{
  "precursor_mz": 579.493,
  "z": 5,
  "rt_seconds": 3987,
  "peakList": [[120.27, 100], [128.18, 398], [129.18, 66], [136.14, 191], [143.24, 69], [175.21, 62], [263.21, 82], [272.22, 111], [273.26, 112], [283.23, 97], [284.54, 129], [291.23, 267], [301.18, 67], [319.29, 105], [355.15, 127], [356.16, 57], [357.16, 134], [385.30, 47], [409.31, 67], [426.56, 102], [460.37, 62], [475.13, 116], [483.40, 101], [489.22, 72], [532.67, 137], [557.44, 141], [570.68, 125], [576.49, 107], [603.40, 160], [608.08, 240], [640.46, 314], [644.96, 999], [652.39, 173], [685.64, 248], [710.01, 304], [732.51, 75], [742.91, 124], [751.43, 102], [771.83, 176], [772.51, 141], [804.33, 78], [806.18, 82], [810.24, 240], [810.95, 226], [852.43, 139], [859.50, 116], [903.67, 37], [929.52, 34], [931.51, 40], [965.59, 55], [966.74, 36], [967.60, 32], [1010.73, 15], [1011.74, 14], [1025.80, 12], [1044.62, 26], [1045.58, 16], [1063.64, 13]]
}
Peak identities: {"y1": 175.21, "y2": 272.22, "y3": 409.31, "y5": 652.39, "y6": 751.43, "y7": 852.43, "y8": 965.59, "y16^3+": 644.96, "y18^3+": 710.01, "y19^3+": 742.91, "y20^3+": 771.83, "y21^3+": 810.24, "b2": 319.29, "b2-H2O": 301.18, "a1": 128.18, "a2 or b4^2+": 291.23, "F immonium": 120.27, "Y immonium": 136.14, "y8 iso1": 966.74}
Matches:
- (+42.01)-LYFDSVGHYSRPDVLHLTVNEHPR - 0.80
Neutral mass: 2892.429 Da

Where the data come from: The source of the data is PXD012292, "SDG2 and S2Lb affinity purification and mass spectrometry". Sample species: Arabidopsis thaliana. Affinity purification-mass spectrometry was used to identify proteins interacting with the Arabidopsis histone H3K4 methyltransferase SDG2 and the COMPASS-like subunit S2Lb. Immunoprecipitates from myc-SDG2 and S2Lb-GFP expressing seedlings were compared with wild-type seedling controls across biological replicates. Sample conditions: material: seedlings; time: 10 days old. Digestion protease: trypsin. The peptides were measured on Orbitrap Fusion. Fragment m/z values are accurate only to about 0.5.